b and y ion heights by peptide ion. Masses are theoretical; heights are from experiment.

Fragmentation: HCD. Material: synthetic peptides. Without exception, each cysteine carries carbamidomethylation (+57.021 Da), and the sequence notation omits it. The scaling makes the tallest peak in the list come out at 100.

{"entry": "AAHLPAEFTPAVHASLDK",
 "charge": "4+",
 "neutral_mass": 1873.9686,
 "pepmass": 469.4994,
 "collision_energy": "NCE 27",
 "mz_array": [469.259,519.783,393.224,561.314,690.357,280.140,313.175,670.352,147.113,345.682,420.732,533.293,593.317,837.425,937.510,245.642,346.857,385.214,419.216,490.277,769.420,281.161,335.680,448.235,462.256,840.457,262.140],
 "intensity_array": [100,16,12,10,10,6,6,6,5,5,4,4,4,4,4,3,3,3,3,3,3,2,2,2,2,2,1],
 "ann": ["y(9)(2+)","y(10)(2+)","b(4)","b(6)","b(7)","b(3)","y(9)(3+)","y(6)","y(1)","b(7)(2+)","y(8)(2+)","y(5)","y(11)(2+)","b(8)","y(9)","b(5)(2+)","y(10)(3+)","y(7)(2+)","b(8)(2+)","b(5)","y(7)","b(6)(2+)","y(6)(2+)","b(13)(3+)","y(4)","y(8)","y(2)"]}

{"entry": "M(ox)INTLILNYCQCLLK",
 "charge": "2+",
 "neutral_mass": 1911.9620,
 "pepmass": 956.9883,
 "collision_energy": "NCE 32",
 "mz_array": [1211.591,1324.675,1098.507,261.127,476.217,375.170,984.464,821.401,533.312,1538.807,661.370,1437.759,1652.850,147.113,589.301,260.197],
 "intensity_array": [100,91,72,50,37,32,31,21,20,20,16,15,15,13,13,11],
 "ann": ["y(9)","y(10)","y(8)","b(2)","b(4)","b(3)","y(7)","y(6)","y(4)","y(12)","y(5)","y(11)","y(13)","y(1)","b(5)","y(2)"]}

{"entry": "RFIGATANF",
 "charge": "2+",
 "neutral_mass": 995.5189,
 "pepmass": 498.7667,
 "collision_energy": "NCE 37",
 "mz_array": [646.367,545.319,166.086,717.404,831.447,474.282,417.261,280.129,304.177,323.687,237.645,273.163],
 "intensity_array": [100,84,64,55,50,47,23,19,9,4,3,2],
 "ann": ["b(6)","b(5)","y(1)","b(7)","b(8)","b(4)","b(3)","y(2)","b(2)","b(6)(2+)","b(4)(2+)","b(5)(2+)"]}

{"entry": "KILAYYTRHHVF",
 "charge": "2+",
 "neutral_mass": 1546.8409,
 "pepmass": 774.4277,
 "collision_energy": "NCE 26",
 "mz_array": [691.888,642.354,653.838,1122.548,710.380,959.485,1193.585,796.421,1306.669,402.214,1146.642,426.307,1009.583,589.371,752.434,355.270,597.296,539.273,242.186,695.374,265.155],
 "intensity_array": [100,63,37,22,20,17,14,12,12,10,10,7,7,6,6,5,5,4,3,3,2],
 "ann": ["b(11)(2+)","b(10)(2+)","y(10)(2+)","y(8)","y(11)(2+)","y(7)","y(9)","y(6)","y(10)","y(3)","b(9)","b(4)","b(8)","b(5)","b(6)","b(3)","y(9)(2+)","y(4)","b(2)","y(5)","y(2)"]}

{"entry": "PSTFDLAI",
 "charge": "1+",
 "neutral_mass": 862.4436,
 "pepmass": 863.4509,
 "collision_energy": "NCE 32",
 "mz_array": [548.235,286.140,661.319,732.356,185.092,433.208,203.139],
 "intensity_array": [100,22,18,16,14,9,3],
 "ann": ["b(5)","b(3)","b(6)","b(7)","b(2)","b(4)","y(2)"]}

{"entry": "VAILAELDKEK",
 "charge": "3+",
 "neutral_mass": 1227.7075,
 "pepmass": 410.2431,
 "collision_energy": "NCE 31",
 "mz_array": [832.441,945.525,761.404,171.113,632.361,404.250,473.266,519.277,416.724,276.155,147.113,284.197,529.808,316.684,565.327,381.206],
 "intensity_array": [100,50,40,33,31,29,21,21,13,9,6,6,6,3,3,1],
 "ann": ["y(7)","y(8)","y(6)","b(2)","y(5)","y(3)","y(8)(2+)","y(4)","y(7)(2+)","y(2)","y(1)","b(3)","y(9)(2+)","y(5)(2+)","y(10)(2+)","y(6)(2+)"]}

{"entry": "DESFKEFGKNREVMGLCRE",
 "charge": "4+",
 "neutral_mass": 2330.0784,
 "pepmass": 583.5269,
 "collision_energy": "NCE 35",
 "mz_array": [696.348,862.914,798.393,724.858,634.298,245.077,618.310,464.192,632.300,926.961,667.333,765.338,148.060,577.276,532.598,864.407,736.315,575.279,734.347,332.109,739.358,783.881,877.912,289.142,304.162,383.173,489.900],
 "intensity_array": [100,69,61,59,58,42,38,32,32,28,21,16,15,11,9,9,8,7,7,6,6,4,4,3,3,2,2],
 "ann": ["y(11)(2+)","y(14)(2+)","y(13)(2+)","y(12)(2+)","y(5)","b(2)","y(15)(3+)","y(3)","y(10)(2+)","y(15)(2+)","y(16)(3+)","y(6)","y(1)","y(4)","y(13)(3+)","y(7)","b(6)","y(9)(2+)","b(12)(2+)","b(3)","y(18)(3+)","b(13)(2+)","b(15)(2+)","y(4)(2+)","y(2)","y(6)(2+)","b(12)(3+)"]}

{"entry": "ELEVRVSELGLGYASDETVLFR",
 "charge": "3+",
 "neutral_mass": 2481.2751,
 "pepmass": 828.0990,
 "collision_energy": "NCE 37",
 "mz_array": [966.489,1037.526,1112.595,1282.700,764.430,1257.611,635.388,175.119,879.457,942.489,435.271,1200.589,243.134,534.340,322.187,1055.573,1225.679,813.446,372.177,627.346,726.414,1427.717,471.245,556.801,714.362,1120.582,1445.763],
 "intensity_array": [100,83,75,54,52,44,43,39,36,36,26,22,19,19,18,14,12,9,6,6,4,4,3,3,3,3,3],
 "ann": ["y(8)","y(9)","b(10)","b(12)","y(6)","y(11)","y(5)","y(1)","y(7)","b(8)","y(3)","y(10)","b(2)","y(4)","y(2)","b(9)","b(11)","b(7)","b(3)","b(5)","b(6)","y(13)","b(4)","b(10)(2+)","y(13)(2+)","y(20)(2+)","b(13)"]}